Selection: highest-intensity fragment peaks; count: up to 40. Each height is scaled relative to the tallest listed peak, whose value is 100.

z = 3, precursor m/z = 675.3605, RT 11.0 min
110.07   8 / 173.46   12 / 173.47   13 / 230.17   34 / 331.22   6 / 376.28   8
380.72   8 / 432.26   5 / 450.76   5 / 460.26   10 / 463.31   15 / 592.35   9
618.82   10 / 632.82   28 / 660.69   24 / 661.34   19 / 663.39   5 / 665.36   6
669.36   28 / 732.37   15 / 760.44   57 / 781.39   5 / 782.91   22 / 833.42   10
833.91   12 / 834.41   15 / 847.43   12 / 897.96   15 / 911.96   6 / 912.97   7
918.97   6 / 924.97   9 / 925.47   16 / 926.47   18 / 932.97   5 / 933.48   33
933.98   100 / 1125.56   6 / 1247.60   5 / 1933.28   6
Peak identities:
376.28: y1 +K[TMT6plex]
463.31: y2 +S
592.35: y3 +E
663.39: y4 +A
760.44: y5 +P
380.72: y5++
782.91: y13++
847.43: y14++ +E
331.22: b1 +[TMT6plex]-T
460.26: b2 +E
732.37: b5 +SNA
833.42: b6 +T
632.82: b10++
781.39: b13++ +PAE
1247.60: b10-NH3
432.26: a2
669.36: parent-H2O+++
230.17: cleaved tag
Peptide matches: {"[TMT6plex]-TESNATTSSRPAESK[TMT6plex]": "very high"}
Modifications: a TMT 6/10/11-plex tag on the N-terminus and a TMT 6/10/11-plex tag on K15
Elemental formula: C77[13C]8H144N22[15N]2O32
Calculated mass: 2023.0588 Da
Precursor error: +0.5 ppm
Explained intensity: 45%
Bond coverage: 9 of 14
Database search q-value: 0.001
Protein's organism: Chaetomium thermophilum
Measured neutral mass: 2023.060 Da

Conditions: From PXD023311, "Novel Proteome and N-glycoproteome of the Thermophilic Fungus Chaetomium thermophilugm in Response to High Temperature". Species of origin: Thermochaetoides thermophila. Sample conditions: strain: CGMCC 3.17990; material: mycelium; medium: CCM medium; time: 3 days growth; temperature: 30, 50 and 55 °C mixed in one TMT set; fraction: 4. The proteins underwent trypsin digestion. Spectra from Q Exactive Plus, fragmentation method HCD.